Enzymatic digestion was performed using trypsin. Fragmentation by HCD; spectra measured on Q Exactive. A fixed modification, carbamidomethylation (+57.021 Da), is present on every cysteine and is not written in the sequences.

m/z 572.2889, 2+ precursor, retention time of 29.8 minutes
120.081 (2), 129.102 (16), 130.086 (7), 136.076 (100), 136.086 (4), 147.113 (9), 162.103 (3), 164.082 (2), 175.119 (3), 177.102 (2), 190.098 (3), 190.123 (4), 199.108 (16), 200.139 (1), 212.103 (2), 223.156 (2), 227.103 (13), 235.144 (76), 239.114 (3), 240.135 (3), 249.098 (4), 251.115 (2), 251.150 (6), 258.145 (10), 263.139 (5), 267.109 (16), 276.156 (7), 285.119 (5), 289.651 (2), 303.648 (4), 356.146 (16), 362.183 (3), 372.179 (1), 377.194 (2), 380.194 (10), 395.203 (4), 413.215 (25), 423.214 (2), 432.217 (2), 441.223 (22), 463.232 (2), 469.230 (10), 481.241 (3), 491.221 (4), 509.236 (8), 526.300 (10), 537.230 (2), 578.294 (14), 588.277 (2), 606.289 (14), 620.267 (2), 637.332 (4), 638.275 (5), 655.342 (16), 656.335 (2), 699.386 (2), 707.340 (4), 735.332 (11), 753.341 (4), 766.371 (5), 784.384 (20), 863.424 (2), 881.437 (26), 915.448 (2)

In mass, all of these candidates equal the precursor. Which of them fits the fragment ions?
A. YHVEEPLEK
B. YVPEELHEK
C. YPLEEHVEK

It's B: YVPEELHEK.

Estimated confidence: 0.99
Fragment annotation: 136.076 Y immonium; 235.144 a2; 881.437 y7; 413.215 y3; 441.223 y7(2+); 784.384 y6; 267.109 int HE; 356.146 int PEE; 199.108 int PE-CO; 655.342 y5; 129.102 y1-H2O; 606.289 int PEELH; 227.103 int PE; 735.332 int PEELHE; 258.145 y2-H2O; 380.194 int ELH; 469.230 int PEEL; 526.300 y4; 147.113 y1; 509.236 int EELH; 276.156 y2; 130.086 y1-NH3; 251.150 int LH; 263.139 b2; 766.371 y6-H2O; 637.332 y5-H2O; 395.203 y3-H2O; 249.098 int HE-H2O; 362.183 int ELH-H2O; 239.114 int HE-CO; 432.217 y7-H2O(2+); 863.424 y7-H2O; 223.156 int LH-CO; 372.179 int EEL